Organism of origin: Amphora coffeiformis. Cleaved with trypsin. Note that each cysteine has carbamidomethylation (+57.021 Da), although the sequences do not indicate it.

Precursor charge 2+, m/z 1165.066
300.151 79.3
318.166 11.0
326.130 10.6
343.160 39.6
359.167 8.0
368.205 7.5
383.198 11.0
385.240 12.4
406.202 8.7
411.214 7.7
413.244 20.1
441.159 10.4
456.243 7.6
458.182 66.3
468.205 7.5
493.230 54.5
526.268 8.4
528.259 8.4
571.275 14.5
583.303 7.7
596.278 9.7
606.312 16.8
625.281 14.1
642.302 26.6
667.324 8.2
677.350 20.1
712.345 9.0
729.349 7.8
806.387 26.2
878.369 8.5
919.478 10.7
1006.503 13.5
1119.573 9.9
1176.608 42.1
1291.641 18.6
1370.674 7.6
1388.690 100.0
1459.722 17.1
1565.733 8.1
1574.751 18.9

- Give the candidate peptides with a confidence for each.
  AIDLNDIDAPN[+0.9840]GLSIEAISSSGR
Match probability: 99%

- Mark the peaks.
  y4 at 406.202; y5 at 493.230; y6 at 606.312; y7 at 677.350; y8 at 806.387; y9 at 919.478; y10 at 1006.503; y11 at 1119.573; y12 at 1176.608; y13 at 1291.641; y14 at 1388.690; y15 at 1459.722; y16 at 1574.751; b3 at 300.151; b6 at 642.302; y14-18 at 1370.674; b6-17 at 625.281; int. DLN at 343.160; int. IDLN at 456.243; int. DLND at 458.182; int. PN[+0.9840]GLSI at 583.303

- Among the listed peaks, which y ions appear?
  y4, y5, y6, y7, y8, y9, y10, y11, y12, y13, y14, y15 and y16.